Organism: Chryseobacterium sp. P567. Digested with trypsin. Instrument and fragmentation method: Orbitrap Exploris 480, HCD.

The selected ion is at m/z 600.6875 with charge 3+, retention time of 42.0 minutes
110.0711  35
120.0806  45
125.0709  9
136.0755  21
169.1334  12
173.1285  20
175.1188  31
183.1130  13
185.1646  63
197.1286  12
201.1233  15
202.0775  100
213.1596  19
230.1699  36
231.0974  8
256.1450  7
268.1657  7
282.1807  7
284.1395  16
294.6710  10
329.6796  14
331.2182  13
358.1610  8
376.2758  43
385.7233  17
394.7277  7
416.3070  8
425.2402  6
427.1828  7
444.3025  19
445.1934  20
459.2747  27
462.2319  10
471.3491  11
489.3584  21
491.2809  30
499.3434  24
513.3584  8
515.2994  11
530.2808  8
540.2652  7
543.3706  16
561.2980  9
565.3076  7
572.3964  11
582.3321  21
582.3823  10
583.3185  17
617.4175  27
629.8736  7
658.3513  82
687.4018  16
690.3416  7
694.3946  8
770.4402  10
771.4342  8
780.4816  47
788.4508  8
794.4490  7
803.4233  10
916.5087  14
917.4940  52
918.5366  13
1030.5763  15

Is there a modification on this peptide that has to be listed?
Yes; a TMT 6/10/11-plex tag on K13.

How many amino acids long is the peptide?
A total of 13 residues.

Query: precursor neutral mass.
1799.041 Da; that is (m/z − 1.00728) times 3.

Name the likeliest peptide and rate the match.
IVSIEDLIHYQLK(tmt)
P(correct): 99%

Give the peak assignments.
imm. H 110.07
imm. Y 136.08
a2 185.16
b2 213.16
whole tag 230.17
b3-H2O 282.18
internal IED 358.16
y1 376.28
internal SIED 445.19
y5++ 459.27
y2-H2O 471.35
y2 489.36
b10-H2O++ 583.32
y3 617.42
y8++ 629.87
y9++ 694.39
y4 780.48
y11++ 794.45

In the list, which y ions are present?
y1, y2, y3, y4, y5, y8, y9 and y11.